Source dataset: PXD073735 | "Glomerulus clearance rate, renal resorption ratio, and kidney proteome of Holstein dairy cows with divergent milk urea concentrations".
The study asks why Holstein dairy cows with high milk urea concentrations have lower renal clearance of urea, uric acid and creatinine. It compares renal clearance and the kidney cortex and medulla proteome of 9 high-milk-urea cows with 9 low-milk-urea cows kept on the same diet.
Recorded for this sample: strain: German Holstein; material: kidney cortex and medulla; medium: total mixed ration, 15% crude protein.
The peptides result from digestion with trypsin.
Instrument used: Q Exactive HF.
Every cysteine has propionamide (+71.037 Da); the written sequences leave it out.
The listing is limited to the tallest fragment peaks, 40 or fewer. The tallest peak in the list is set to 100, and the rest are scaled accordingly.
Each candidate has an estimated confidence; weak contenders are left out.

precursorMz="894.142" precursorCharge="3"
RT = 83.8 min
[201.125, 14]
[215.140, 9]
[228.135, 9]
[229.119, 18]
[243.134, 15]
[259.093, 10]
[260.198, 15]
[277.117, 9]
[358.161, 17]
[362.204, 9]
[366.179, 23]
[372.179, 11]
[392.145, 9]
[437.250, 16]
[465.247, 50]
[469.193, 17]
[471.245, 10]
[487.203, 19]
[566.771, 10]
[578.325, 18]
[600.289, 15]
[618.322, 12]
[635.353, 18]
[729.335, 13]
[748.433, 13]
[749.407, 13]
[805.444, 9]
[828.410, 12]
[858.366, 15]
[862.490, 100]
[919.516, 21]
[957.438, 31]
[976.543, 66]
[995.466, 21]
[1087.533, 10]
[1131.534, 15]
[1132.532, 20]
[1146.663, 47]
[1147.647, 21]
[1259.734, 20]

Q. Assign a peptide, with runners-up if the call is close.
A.
#1 ELEDLEEVPPGNVLGIGGLQDFVLK (prob. 0.99)

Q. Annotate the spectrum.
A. [(201.125, "DL-CO internal"), (215.140, "a2"), (228.135, "GIG internal"), (229.119, "DL internal"), (243.134, "b2"), (259.093, "EE internal"), (260.198, "y2"), (358.161, "LED internal"), (366.179, "PPGN internal"), (372.179, "b3"), (465.247, "PPGNV internal"), (469.193, "b4-H2O"), (471.245, "LEDL internal"), (487.203, "b4"), (578.325, "PPGNVL internal"), (600.289, "b5"), (729.335, "b6"), (749.407, "y6"), (805.444, "y16-NH3²⁺"), (858.366, "b7"), (862.490, "y7"), (919.516, "y8"), (957.438, "b8"), (976.543, "y9"), (1146.663, "y11"), (1259.734, "y12")]